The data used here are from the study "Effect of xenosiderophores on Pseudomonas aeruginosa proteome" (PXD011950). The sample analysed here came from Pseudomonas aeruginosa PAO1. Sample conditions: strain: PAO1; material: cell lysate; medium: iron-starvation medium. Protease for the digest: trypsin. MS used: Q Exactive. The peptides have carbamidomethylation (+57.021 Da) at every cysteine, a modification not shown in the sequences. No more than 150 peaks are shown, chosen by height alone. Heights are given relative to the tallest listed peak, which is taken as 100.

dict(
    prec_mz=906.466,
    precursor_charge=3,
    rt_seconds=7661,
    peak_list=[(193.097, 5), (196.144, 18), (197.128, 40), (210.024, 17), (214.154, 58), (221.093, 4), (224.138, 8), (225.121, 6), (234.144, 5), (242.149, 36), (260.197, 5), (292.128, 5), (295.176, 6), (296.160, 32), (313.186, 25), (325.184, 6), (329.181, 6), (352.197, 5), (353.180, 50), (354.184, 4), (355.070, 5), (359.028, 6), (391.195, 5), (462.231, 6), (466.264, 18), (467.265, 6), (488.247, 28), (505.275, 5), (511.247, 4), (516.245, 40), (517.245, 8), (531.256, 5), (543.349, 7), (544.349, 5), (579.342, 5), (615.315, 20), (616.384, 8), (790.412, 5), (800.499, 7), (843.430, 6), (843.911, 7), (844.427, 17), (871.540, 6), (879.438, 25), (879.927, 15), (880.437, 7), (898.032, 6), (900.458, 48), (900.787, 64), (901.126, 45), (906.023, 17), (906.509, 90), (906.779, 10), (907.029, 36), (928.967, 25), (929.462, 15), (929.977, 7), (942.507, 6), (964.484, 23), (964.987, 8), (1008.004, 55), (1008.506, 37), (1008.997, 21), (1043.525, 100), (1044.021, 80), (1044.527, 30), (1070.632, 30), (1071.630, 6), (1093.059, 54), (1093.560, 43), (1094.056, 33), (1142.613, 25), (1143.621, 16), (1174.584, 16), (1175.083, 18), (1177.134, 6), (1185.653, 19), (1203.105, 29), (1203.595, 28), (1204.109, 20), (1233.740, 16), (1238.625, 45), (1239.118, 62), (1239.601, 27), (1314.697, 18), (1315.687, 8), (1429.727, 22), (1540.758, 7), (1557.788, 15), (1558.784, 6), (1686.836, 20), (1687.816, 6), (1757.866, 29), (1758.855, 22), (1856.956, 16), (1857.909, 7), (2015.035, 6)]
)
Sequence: QLAGYVASAVAEQDEDAQAALREALK (almost certain)
Elemental formula: C116H189N33O42
Explained intensity: 73%
Backbone bonds with an ion: 19 of 25
Protein match: PvdL (pvdL, Q9I157)
Protein positions: 2629-2654
Neutral mass: 2716.376 Da
Residues whose order the peaks leave open: Q1-L2, A17-Q18, A20-L21, R22-A24, L25-K26
Fragment assignments: 193.097 = internal-GY-CO, 214.154 = a2, 221.093 = internal-GY, 224.138 = b2-H2O, 225.121 = b2-NH3, 242.149 = b2, 260.197 = y2, 292.128 = internal-AGY, 295.176 = b3-H2O, 296.160 = b3-NH3, 313.186 = b3, 329.181 = internal-VASA, 352.197 = b4-H2O, 353.180 = b4-NH3, 354.184 = b4-NH3 isotope, 391.195 = internal-AGYV, 516.245 = b5-NH3, 517.245 = b5-NH3 isotope, 615.315 = b6-NH3, 616.384 = y5, 790.412 = b8, 800.499 = y7, 843.430 = b9-H2O, 843.911 = y15++, 844.427 = b9-NH3, 871.540 = y8, 879.438 = y16++, 900.458 = p-H2O+++, 900.787 = p-H2O+++ isotope, 901.126 = p-H2O+++ 2nd isotope, 928.967 = y17++, 929.462 = y17++ isotope, 942.507 = b10-H2O, 964.484 = y18++, 964.987 = y18++ isotope, 1008.004 = y19++, 1008.506 = y19++ isotope, 1043.525 = y20++, 1044.021 = y20++ isotope, 1044.527 = y20++ 2nd isotope, 1070.632 = y10, 1071.630 = y10 isotope, 1093.059 = y21++, 1093.560 = y21++ isotope, 1094.056 = y21++ 2nd isotope, 1174.584 = y22++, 1175.083 = y22++ isotope, 1185.653 = y11, 1203.105 = y23++, 1238.625 = y24++, 1239.118 = y24++ isotope, 1314.697 = y12, 1429.727 = y13, 1540.758 = y14-NH3, 1557.788 = y14, 1558.784 = y14 isotope, 1686.836 = y15, 1757.866 = y16, 1758.855 = y16 isotope, 1856.956 = y17, 2015.035 = y19